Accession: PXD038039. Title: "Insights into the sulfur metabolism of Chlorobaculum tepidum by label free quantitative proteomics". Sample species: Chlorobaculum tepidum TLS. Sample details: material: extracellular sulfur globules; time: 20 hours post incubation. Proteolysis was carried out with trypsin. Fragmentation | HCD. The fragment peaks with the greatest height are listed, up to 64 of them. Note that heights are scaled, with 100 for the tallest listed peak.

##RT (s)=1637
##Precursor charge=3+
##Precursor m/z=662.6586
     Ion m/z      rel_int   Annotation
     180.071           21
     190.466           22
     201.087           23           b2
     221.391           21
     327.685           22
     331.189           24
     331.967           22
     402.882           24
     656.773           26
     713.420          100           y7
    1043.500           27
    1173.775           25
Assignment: AEEM[Oxidation]KSPNQNQPVGDVVK, probability 60%; alternatively none of these, probability 40%
Observed mass: 1984.954 Da